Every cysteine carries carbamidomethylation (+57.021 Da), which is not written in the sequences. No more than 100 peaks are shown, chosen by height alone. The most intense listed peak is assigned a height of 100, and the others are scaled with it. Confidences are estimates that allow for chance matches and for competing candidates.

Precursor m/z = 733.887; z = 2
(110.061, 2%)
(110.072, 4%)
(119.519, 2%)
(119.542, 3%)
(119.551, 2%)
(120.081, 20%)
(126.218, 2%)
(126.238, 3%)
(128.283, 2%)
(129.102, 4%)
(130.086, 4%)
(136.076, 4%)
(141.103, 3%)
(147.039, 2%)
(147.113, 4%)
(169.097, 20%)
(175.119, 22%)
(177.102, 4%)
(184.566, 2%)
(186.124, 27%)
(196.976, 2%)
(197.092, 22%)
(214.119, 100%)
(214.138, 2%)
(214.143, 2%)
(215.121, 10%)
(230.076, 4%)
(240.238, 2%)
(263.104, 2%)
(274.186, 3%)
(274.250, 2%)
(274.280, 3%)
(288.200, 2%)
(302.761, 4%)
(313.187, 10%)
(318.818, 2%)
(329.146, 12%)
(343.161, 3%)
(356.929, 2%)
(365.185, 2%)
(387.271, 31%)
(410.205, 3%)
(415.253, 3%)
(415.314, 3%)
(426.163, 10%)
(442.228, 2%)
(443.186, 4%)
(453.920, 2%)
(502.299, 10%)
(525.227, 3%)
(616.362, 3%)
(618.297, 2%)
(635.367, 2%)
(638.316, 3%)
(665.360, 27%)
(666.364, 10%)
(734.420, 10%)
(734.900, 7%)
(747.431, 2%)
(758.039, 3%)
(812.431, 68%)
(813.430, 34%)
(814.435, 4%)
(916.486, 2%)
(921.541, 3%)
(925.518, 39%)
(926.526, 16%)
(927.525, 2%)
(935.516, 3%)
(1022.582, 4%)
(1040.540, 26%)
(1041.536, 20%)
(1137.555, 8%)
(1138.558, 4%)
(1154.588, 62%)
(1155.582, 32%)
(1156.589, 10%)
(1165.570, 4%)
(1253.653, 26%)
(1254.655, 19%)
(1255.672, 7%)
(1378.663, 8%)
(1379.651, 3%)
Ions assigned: 175.119 [y1]; 274.186 [y2]; 387.271 [y3]; 502.299 [y4]; 665.360 [y5]; 812.431 [y6]; 925.518 [y7]; 1040.540 [y8]; 1154.588 [y9]; 1253.653 [y10]; 214.119 [b2]; 313.187 [b3]; 1137.555 [y9-NH3]; 197.092 [b2-NH3]; 410.205 [b4-NH3]; 525.227 [b5-NH3]; 638.316 [b6-NH3]; 186.124 [a2]; 230.076 [int. ND]; 329.146 [int. VND]; 343.161 [int. NDI]; 442.228 [int. VNDI]; 443.186 [int. NVND]; 120.081 [immonium F]; 136.076 [immonium Y]; 215.121 [b2 13C]; 666.364 [y5 13C]; 813.430 [y6 13C]; 814.435 [y6 13C2]; 926.526 [y7 13C]; 927.525 [y7 13C2]; 1041.536 [y8 13C]; 1138.558 [y9-NH3 13C]; 1155.582 [y9 13C]; 1156.589 [y9 13C2]; 1254.655 [y10 13C]
Likeliest peptide: VNVNDIFYDLVR (near certain, 99%)
Monoisotopic mass: 1465.7565 Da | Share of listed intensity explained: 80% | Cleavages seen: 10 of 11 | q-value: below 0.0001 | Taxon: Drosophila melanogaster

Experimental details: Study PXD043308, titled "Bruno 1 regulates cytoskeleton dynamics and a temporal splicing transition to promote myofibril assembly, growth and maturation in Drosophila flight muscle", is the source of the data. Origin (species): Drosophila melanogaster. Experimental condition: material: flight muscle. Digestion was done with trypsin. The spectra come from Q Exactive HF, and fragmentation was by HCD.